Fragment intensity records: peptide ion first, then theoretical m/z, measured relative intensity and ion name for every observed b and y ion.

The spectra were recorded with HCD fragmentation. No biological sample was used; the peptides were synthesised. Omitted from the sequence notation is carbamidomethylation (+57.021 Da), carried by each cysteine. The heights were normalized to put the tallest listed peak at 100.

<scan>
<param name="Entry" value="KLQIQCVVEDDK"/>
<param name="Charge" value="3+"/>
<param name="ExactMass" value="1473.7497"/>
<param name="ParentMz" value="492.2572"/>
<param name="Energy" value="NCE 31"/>
<m_z>147.113 189.087 242.186 262.140 303.142 306.197 352.677 370.245 377.167 386.213 432.692 483.329 496.721 506.209 553.263 605.278 611.388 704.346 771.418 864.377 870.487</m_z>
<height>58 1 16 58 2 15 5 22 31 28 9 52 2 51 3 100 32 21 27 18 10</height>
<annotation>"y1" "y3²⁺" "b2" "y2" "y5²⁺" "b5²⁺" "y6²⁺" "b3" "y3" "b6²⁺" "y7²⁺" "b4" "y8²⁺" "y4" "y9²⁺" "y5" "b5" "y6" "b6" "y7" "b7"</annotation>
</scan>

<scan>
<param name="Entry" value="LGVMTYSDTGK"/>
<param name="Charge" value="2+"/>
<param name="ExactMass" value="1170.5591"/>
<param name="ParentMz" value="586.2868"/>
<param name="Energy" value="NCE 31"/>
<m_z>147.113 171.113 204.134 270.181 305.182 335.656 401.222 420.209 451.700 501.234 502.269 507.241 670.304 752.365 771.352 902.392 968.439 1001.461 1058.482</m_z>
<height>26 37 11 57 40 3 14 19 2 1 2 34 38 1 100 90 1 10 46</height>
<annotation>"y1" "b2" "y2" "b3" "y3" "y6²⁺" "b4" "y4" "y8²⁺" "y9²⁺" "b5" "y5" "y6" "b7" "y7" "y8" "b9" "y9" "y10"</annotation>
</scan>

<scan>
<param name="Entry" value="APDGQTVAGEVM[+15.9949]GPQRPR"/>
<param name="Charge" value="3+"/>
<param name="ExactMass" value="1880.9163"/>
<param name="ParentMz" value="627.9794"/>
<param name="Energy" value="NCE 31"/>
<m_z>169.097 175.119 214.640 272.172 284.124 341.146 355.706 469.204 478.758 570.252 571.790 607.309 656.843 669.320 707.367 710.406 740.357 771.396 799.907 805.883 857.420 905.947 926.421</m_z>
<height>25 25 3 12 23 9 2 15 9 2 21 58 40 9 78 2 1 27 63 1 100 11 1</height>
<annotation>"b2" "y1" "y3²⁺" "y2" "b3" "b4" "y6²⁺" "b5" "y8²⁺" "b6" "y10²⁺" "y11²⁺" "y12²⁺" "b7" "y13²⁺" "y6" "b8" "y14²⁺" "y15²⁺" "b16²⁺" "y16²⁺" "y17²⁺" "b10"</annotation>
</scan>

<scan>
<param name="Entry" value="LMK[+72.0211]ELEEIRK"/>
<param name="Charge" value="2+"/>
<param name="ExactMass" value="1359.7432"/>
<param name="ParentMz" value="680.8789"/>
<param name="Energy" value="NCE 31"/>
<m_z>147.113 245.132 303.214 394.237 408.712 416.298 445.248 458.759 545.341 558.817 574.291 607.826 624.337 674.383 687.375 787.467 816.417 916.510 945.460 1116.626 1214.645 1247.666</m_z>
<height>66 26 29 4 4 35 44 1 27 78 18 8 80 47 4 79 1 100 1 96 1 14</height>
<annotation>"y1" "b2" "y2" "y6²⁺" "b6²⁺" "y3" "b3" "y7²⁺" "y4" "y8²⁺" "b4" "b9²⁺" "y9²⁺" "y5" "b5" "y6" "b6" "y7" "b7" "y8" "b9" "y9"</annotation>
</scan>

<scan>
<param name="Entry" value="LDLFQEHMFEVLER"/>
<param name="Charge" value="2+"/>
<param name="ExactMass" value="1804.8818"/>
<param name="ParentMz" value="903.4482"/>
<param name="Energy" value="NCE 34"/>
<m_z>175.119 229.118 304.162 342.202 417.246 489.271 516.314 530.766 617.329 645.357 659.316 732.851 789.393 792.425 846.906 883.431 923.466 1014.471 1060.524 1161.540 1189.567 1290.582 1317.626 1464.694 1577.778</m_z>
<height>63 35 10 46 13 6 25 15 3 17 8 16 18 57 9 5 80 10 100 6 74 6 52 21 5</height>
<annotation>"y1" "b2" "y2" "b3" "y3" "b4" "y4" "y8²⁺" "b5" "y5" "y10²⁺" "y11²⁺" "y12²⁺" "y6" "y13²⁺" "b7" "y7" "b8" "y8" "b9" "y9" "b10" "y10" "y11" "y12"</annotation>
</scan>

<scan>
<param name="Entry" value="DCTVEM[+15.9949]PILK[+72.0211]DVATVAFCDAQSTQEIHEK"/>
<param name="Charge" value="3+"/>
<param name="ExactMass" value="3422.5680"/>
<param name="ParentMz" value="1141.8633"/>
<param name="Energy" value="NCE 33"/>
<m_z>147.113 413.214 526.298 971.479 1170.575</m_z>
<height>73 81 41 100 50</height>
<annotation>"y1" "y3" "y4" "y8" "y10"</annotation>
</scan>

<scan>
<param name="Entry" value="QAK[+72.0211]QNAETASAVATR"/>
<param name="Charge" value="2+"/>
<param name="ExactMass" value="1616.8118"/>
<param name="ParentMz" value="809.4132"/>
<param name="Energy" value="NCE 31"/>
<m_z>175.119 200.103 276.167 347.204 400.219 446.272 472.228 517.309 528.278 551.262 604.341 675.378 709.865 713.358 776.426 842.400 905.469 976.506 1090.549 1218.607 1418.723 1443.707 1489.760</m_z>
<height>85 31 19 38 69 33 3 27 7 2 54 20 2 1 65 1 75 100 85 55 12 1 2</height>
<annotation>"y1" "b2" "y2" "y3" "b3" "y4" "b8²⁺" "y5" "b4" "b10²⁺" "y6" "y7" "y13²⁺" "b6" "y8" "b7" "y9" "y10" "y11" "y12" "y13" "b14" "y14"</annotation>
</scan>